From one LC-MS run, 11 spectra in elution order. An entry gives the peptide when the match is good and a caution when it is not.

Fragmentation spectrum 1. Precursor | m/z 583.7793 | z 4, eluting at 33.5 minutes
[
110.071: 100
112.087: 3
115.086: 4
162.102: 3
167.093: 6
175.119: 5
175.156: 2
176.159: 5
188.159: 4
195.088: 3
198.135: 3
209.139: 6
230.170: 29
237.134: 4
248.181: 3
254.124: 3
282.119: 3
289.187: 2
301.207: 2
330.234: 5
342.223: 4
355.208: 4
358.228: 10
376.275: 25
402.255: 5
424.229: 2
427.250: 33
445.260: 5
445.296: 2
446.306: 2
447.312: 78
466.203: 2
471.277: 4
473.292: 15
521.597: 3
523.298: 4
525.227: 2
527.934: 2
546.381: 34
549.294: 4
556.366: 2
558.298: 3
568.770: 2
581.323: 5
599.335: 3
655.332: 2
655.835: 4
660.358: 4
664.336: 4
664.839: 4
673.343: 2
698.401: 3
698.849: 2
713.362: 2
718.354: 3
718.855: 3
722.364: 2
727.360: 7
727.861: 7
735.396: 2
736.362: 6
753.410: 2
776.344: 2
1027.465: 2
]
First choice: [TMT6plex]-QSPGPGHRS[Phospho]PDS[Phospho]GHVAK[TMT6plex] (confidence 90%); else [TMT6plex]-QS[Phospho]PGPGHRSPDS[Phospho]GHVAK[TMT6plex] (confidence 10%)
The peaks do not settle the modification site.
Marked peaks for the leading candidate: y1 376.28; y2 447.31; y3 546.38; y4 2+ 342.22; b1 358.23; b2 445.26; b4 599.34; b6 753.41; b2-H2O 427.25; b4-H2O 581.32; b6-H2O 735.40; b9-H3PO4 2+ 558.30; b11-H3PO4 2+ 664.34; b13-H3PO4 2+ 776.34; a1 330.23; int(GH-CO) 167.09; int(GH) 195.09; int(HV-CO) 209.14; int(HV) 237.13; H immonium 110.07; R-NH3 immonium 112.09; whole tag 230.17; b11-H3PO4 2+ 13C 664.84

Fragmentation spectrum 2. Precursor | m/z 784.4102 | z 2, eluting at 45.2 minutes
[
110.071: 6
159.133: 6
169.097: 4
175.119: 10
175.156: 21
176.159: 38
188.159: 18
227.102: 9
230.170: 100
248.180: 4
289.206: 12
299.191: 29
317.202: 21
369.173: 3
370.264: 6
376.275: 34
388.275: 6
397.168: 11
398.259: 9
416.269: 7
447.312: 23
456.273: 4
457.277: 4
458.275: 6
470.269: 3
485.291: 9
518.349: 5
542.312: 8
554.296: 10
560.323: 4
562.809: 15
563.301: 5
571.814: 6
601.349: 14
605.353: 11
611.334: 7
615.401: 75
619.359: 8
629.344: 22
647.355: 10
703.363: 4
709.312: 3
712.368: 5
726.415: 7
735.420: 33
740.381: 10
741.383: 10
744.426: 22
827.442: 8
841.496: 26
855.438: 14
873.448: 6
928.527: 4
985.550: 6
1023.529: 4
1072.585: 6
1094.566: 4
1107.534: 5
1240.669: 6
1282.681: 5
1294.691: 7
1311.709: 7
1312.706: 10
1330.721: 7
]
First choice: [TMT6plex]-S[Phospho]VSGSPEPAAK[TMT6plex] (confidence 70%); else [TMT6plex]-SVS[Phospho]GSPEPAAK[TMT6plex] (confidence 30%)
The peaks do not settle the modification site.
Marked peaks for the leading candidate: y1 376.28; y2 447.31; y3 518.35; y4 615.40; y6 841.50; y7 928.53; y8 985.55; y9 1072.59; b1 397.17; b2-H3PO4 398.26; b3-H3PO4 485.29; b4-H3PO4 542.31; b5-H3PO4 629.34; b5-H2O 709.31; b7-H3PO4 855.44; b9-H3PO4 1023.53; b10-H3PO4 1094.57; a1 369.17; p-H3PO4 2+ 735.42; whole tag 230.17

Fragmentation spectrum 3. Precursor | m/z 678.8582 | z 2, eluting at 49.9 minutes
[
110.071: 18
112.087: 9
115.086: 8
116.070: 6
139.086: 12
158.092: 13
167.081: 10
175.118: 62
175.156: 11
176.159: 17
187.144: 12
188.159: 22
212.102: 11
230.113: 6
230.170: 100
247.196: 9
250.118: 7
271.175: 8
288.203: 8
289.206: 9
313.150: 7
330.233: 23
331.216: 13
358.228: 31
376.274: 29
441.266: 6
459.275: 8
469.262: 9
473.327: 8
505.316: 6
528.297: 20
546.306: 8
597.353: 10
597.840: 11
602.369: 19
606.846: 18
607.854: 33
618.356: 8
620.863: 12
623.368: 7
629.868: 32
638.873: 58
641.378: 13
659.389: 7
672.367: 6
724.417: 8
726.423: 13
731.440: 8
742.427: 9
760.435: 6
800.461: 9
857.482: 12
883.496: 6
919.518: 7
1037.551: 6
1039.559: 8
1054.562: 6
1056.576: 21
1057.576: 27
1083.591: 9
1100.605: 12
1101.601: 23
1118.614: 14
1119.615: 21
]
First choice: [TMT6plex]-QTS[Phospho]ITQTIR (confidence 75%); else [TMT6plex]-QTSITQT[Phospho]IR (confidence 20%)
The peaks do not settle the modification site.
Marked peaks for the leading candidate: y1 175.12; y2 288.20; y5 618.36; y6 731.44; b1 358.23; b2 459.28; y1-NH3 158.09; y2-NH3 271.18; y7-H3PO4 800.46; b2-H2O 441.27; b3-H3PO4 528.30; b4-H3PO4 641.38; b5-H3PO4 742.43; a1 330.23; p-H3PO4 2+ 629.87; R-NH3 immonium 112.09; whole tag 230.17

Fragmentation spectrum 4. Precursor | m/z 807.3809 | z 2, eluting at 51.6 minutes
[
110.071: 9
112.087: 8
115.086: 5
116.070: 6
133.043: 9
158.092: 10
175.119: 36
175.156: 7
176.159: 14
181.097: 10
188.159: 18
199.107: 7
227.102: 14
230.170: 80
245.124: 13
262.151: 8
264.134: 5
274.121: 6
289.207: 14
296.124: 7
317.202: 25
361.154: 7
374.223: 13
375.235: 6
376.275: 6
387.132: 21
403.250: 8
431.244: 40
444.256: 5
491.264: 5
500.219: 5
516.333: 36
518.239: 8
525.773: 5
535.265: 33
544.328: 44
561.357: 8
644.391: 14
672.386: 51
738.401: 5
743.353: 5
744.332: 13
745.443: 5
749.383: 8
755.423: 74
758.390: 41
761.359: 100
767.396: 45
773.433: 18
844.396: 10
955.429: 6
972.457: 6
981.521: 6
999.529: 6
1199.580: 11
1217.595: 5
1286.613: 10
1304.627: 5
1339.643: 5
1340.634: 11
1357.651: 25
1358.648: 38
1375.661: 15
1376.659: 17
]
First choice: [TMT6plex]-SGGLQT[Phospho]PEC[Carbamidomethyl]LSR (confidence 99%)
Marked peaks: y1 175.12; y2 262.15; y3 375.24; y4 535.27; y6 761.36; b1 317.20; b2 374.22; b3 431.24; b4 544.33; b5 672.39; y1-NH3 158.09; y2-NH3 245.12; y4-NH3 518.24; y6-H2O 743.35; y6-NH3 744.33; y7-H3PO4 844.40; y8-H3PO4 972.46; y11-H3PO4 1199.58; b6-H3PO4 755.42; b8-H3PO4 981.52; a1 289.21; a3 403.25; a4 516.33; a5 644.39; p-H3PO4 2+ 758.39; int(PE-CO) 199.11; int(PE) 227.10; int(C[Carbamidomethyl]L) 274.12; int(C[Carbamidomethyl]LS) 361.15; int(PEC[Carbamidomethyl]) 387.13; int(PEC[Carbamidomethyl]L) 500.22; R-NH3 immonium 112.09; C(cam) immonium 133.04; whole tag 230.17

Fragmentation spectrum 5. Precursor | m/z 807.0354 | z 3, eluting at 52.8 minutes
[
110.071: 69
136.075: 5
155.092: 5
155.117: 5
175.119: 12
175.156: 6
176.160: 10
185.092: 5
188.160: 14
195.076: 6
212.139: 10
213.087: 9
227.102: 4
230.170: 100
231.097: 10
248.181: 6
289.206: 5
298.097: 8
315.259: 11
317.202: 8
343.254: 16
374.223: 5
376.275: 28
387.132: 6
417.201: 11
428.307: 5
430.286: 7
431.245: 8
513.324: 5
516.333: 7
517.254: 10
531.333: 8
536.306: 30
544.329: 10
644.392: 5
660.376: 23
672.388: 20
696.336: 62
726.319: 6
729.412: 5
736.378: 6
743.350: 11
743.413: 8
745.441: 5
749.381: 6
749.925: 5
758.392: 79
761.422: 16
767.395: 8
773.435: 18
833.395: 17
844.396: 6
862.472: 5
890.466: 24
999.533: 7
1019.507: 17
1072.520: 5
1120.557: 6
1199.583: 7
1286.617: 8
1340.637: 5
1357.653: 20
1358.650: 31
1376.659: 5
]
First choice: [TMT6plex]-ISTETEETEGS[Phospho]LHC[Carbamidomethyl]C[Carbamidomethyl]K[TMT6plex] (confidence 95%)
Marked peaks: y1 376.28; y2 536.31; y3 696.34; y4 833.40; y4 2+ 417.20; b1 343.25; b2 430.29; b3 531.33; b4 660.38; b5 761.42; b6 890.47; b7 1019.51; b8 1120.56; y7-H3PO4 1072.52; b3-H2O 513.32; b5-H2O 743.41; a1 315.26; a6 862.47; H immonium 110.07; whole tag 230.17

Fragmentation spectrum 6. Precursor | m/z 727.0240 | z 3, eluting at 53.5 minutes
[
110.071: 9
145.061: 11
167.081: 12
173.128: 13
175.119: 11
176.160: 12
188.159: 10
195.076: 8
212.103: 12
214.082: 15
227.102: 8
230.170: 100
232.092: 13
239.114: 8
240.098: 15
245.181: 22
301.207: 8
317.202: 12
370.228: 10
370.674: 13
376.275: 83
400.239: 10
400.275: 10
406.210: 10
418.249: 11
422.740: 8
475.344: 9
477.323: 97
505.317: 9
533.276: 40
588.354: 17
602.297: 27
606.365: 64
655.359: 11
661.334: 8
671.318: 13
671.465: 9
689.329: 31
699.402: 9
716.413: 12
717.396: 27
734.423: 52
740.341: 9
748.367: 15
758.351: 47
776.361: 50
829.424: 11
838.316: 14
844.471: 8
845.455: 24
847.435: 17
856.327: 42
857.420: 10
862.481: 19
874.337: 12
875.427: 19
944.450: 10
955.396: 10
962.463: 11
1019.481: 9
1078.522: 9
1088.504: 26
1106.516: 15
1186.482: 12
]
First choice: [TMT6plex]-STDS[Phospho]SSVSGSLQQETK[TMT6plex] (confidence 85%); else [TMT6plex]-STDSS[Phospho]SVSGSLQQETK[TMT6plex] (confidence 10%)
The peaks do not settle the modification site.
Marked peaks for the leading candidate: y1 376.28; y2 477.32; y3 606.37; y4 734.42; y5 862.48; b1 317.20; b2 418.25; b3 533.28; b6 874.34; y3-H2O 588.35; y4-H2O 716.41; y4-NH3 717.40; y5-H2O 844.47; y5-NH3 845.46; y5-H2O 2+ 422.74; b2-H2O 400.24; b4-H3PO4 602.30; b5-H3PO4 689.33; b6-H3PO4 776.36; b6-H2O 856.33; b7-H3PO4 875.43; b7-H2O 955.40; b8-H3PO4 962.46; b9-H3PO4 1019.48; b10-H3PO4 1106.52; b10-H2O 1186.48; int(SG) 145.06; int(SGS-H2O) 214.08; int(SGS) 232.09; whole tag 230.17

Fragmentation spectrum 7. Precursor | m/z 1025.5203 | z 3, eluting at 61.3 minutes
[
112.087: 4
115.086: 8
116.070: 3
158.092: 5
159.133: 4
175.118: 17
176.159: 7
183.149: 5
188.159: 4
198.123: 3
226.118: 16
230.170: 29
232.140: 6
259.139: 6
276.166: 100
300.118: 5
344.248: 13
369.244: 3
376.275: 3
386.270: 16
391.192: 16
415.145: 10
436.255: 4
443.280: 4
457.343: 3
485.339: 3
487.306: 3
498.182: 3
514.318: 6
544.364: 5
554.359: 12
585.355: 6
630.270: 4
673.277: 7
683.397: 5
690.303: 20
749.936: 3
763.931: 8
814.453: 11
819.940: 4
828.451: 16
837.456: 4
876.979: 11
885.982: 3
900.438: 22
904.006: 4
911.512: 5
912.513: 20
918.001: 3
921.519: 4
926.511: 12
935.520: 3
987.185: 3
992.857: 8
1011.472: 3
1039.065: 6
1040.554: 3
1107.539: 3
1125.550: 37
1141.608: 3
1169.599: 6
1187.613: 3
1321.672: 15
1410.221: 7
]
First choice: [TMT6plex]-RVS[Phospho]EVEEEK[TMT6plex]EPVPQPLPSDDTR (confidence 99%)
Marked peaks: y1 175.12; y2 276.17; y3 391.19; y6 690.30; y8 900.44; y10 1125.55; y12 1321.67; b1 386.27; b2 485.34; y1-NH3 158.09; y2-NH3 259.14; y6-NH3 673.28; y9-NH3 1011.47; y10-H2O 1107.54; b3-H3PO4 554.36; b4-H3PO4 683.40; b6-H3PO4 911.51; b7-H3PO4 1040.55; b8-H3PO4 1169.60; b9-H3PO4 2+ 763.93; b10-H3PO4 2+ 828.45; b11-H3PO4 2+ 876.98; b12-H3PO4 2+ 926.51; b14-H3PO4 2+ 1039.07; a2 457.34; p-H3PO4 3+ 992.86; int(PQ-CO) 198.12; int(PQ) 226.12; int(PSD) 300.12; int(PSDD) 415.15; int(PQPL) 436.26; int(EK[TMT6plex]) 487.31; R-NH3 immonium 112.09; whole tag 230.17

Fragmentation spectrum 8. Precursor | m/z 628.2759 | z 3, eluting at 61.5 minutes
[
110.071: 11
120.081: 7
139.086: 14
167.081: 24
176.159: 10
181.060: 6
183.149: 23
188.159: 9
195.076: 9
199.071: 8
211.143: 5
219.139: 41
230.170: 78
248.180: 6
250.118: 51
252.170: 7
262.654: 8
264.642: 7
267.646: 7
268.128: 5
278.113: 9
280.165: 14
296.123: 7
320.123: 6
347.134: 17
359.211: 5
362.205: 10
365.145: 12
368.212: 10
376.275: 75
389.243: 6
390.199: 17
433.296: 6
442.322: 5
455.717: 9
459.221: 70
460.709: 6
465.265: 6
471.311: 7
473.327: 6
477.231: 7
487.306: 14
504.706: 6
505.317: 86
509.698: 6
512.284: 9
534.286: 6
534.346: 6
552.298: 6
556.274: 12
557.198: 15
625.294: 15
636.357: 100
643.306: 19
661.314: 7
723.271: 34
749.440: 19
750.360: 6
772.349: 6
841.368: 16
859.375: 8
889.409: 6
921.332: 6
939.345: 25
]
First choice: [TMT6plex]-C[Carbamidomethyl]S[Phospho]PSES[Phospho]PLMEK[TMT6plex] (confidence 99%)
Marked peaks: y1 376.28; y2 505.32; y3 636.36; y4 749.44; b1 390.20; b2 557.20; y2-H2O 487.31; b2-H3PO4 459.22; b3-H3PO4 556.27; b4-H3PO4 643.31; b4-H2O 723.27; b5-H3PO4 772.35; b6-H3PO4 939.35; a1 362.21; int(PL-CO) 183.15; int(PL) 211.14; whole tag 230.17

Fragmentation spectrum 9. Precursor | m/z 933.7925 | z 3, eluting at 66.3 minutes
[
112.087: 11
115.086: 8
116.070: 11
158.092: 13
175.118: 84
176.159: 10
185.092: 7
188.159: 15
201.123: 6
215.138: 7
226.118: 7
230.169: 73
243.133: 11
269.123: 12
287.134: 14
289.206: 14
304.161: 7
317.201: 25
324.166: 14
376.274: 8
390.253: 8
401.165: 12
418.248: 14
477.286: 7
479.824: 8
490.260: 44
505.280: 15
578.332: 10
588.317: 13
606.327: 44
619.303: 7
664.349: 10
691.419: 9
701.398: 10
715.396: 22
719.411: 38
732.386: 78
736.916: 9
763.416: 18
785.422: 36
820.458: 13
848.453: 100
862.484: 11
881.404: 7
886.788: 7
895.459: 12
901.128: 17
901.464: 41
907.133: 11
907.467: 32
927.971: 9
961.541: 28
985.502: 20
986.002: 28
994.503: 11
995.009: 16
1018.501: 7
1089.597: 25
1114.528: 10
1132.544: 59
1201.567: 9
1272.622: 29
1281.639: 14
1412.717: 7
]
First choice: [TMT6plex]-STSTLEIQPSRAS[Phospho]PTSDIESVER (confidence 99%)
Marked peaks: y1 175.12; y2 304.16; y4 490.26; y5 619.30; y6 732.39; y10 1132.54; b1 317.20; b2 418.25; b3 505.28; b4 606.33; b5 719.41; b6 848.45; b7 961.54; b8 1089.60; b11 2+ 715.40; y1-NH3 158.09; y2-NH3 287.13; y10-H2O 1114.53; y11-H3PO4 1201.57; b4-H2O 588.32; b5-H2O 701.40; b13-H3PO4 2+ 785.42; b17-H3PO4 2+ 985.50; a1 289.21; a2 390.25; a3 477.29; a4 578.33; a5 691.42; a6 820.46; p-H3PO4 3+ 901.13; int(PS) 185.09; int(TL) 215.14; int(QP) 226.12; int(LE) 243.13; int(PTSD) 401.17; R-NH3 immonium 112.09; whole tag 230.17; p-H3PO4 3+ 13C 901.46; b17-H3PO4 2+ 13C 986.00

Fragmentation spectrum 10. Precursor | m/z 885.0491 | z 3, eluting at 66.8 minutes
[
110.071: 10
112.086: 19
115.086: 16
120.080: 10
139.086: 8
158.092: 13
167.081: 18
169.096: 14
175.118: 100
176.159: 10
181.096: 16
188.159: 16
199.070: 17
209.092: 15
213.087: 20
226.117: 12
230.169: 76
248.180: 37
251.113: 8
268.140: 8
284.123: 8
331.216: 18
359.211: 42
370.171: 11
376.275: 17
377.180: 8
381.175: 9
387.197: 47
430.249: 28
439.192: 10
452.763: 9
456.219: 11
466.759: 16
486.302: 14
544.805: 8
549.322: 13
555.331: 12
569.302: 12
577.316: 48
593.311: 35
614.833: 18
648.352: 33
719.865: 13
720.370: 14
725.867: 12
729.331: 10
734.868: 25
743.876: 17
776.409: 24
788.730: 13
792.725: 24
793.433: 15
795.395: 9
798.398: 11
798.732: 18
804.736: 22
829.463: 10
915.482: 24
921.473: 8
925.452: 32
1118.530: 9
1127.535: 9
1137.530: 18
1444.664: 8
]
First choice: [TMT6plex]-EAFAQRPSS[Phospho]APDLM[Oxidation]C[Carbamidomethyl]LS[Phospho]PDR (confidence 70%); else [TMT6plex]-EAFAQRPS[Phospho]SAPDLM[Oxidation]C[Carbamidomethyl]LS[Phospho]PDR (confidence 30%)
The peaks do not settle the modification site.
Marked peaks for the leading candidate: y1 175.12; y3 387.20; b1 359.21; b2 430.25; b3 577.32; b4 648.35; b5 776.41; b6 2+ 466.76; y1-NH3 158.09; y3-NH3 370.17; y4-H3PO4 456.22; y5-H3PO4 569.30; y6-H3PO4 729.33; b6-NH3 915.48; b9-H3PO4 2+ 593.31; b12-H3PO4 2+ 734.87; a1 331.22; a3 549.32; int(AP) 169.10; int(PD) 213.09; int(APD) 284.12; R-NH3 immonium 112.09; F immonium 120.08; whole tag 230.17

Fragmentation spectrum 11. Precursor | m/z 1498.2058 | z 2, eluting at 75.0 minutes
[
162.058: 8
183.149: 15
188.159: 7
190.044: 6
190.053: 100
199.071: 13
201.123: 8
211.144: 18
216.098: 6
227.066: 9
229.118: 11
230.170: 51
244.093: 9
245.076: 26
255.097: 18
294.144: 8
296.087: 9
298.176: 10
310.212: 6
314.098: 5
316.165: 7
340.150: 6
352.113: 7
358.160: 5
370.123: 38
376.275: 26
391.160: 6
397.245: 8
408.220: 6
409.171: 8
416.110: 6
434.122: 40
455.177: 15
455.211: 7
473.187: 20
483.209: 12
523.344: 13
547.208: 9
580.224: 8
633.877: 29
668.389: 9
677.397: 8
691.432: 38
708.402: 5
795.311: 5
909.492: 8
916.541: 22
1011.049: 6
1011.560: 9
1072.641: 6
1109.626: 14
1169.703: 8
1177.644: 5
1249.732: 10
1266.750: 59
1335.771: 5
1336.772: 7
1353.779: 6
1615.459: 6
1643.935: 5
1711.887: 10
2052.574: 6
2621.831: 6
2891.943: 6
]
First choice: [Acetyl]-M[Oxidation]EDLDQSPLVSSSDS[Phospho]PPRPQPAFK[TMT6plex] (confidence 60%); else [Acetyl]-M[Oxidation]EDLDQSPLVSSS[Phospho]DSPPRPQPAFK[TMT6plex] (confidence 20%); else [Acetyl]-M[Oxidation]EDLDQSPLVSS[Phospho]SDSPPRPQPAFK[TMT6plex] (confidence 10%); else [Acetyl]-M[Oxidation]EDLDQSPLVS[Phospho]SSDSPPRPQPAFK[TMT6plex] (confidence 10%)
The peaks do not settle the modification site.
Marked peaks for the leading candidate: y1 376.28; y2 523.34; y4 691.43; y6 916.54; y7 1072.64; y8 1169.70; y9 1266.75; b1 190.05; b3 434.12; b4 547.21; y9-NH3 1249.73; y10-H3PO4 1335.77; y14-H3PO4 1711.89; y17-H3PO4 2+ 1011.05; b2-CH4SO 255.10; b3-CH4SO 370.12; b3-H2O 416.11; b4-CH4SO 483.21; a1 162.06; int(PL-CO) 183.15; int(DL-CO) 201.12; int(PL) 211.14; int(QS) 216.10; int(ED-H2O) 227.07; int(DL) 229.12; int(DQ) 244.09; int(ED) 245.08; int(SPL) 298.18; int(PLV) 310.21; int(PAF) 316.17; int(EDL-H2O) 340.15; int(EDL) 358.16; int(SPLV) 397.25; int(EDLD) 473.19; whole tag 230.17; y17-H3PO4 2+ 13C 1011.56; y10-H3PO4 13C 1336.77

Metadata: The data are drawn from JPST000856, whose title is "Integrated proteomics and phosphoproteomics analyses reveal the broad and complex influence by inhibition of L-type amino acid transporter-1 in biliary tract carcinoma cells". Sample organism: Homo sapiens. The sample: strain: KKU-100; material: biliary tract cancer cells; extract: IMAC phosphopeptide enrichment. Cleaved with trypsin. Acquisition instrument: Q Exactive.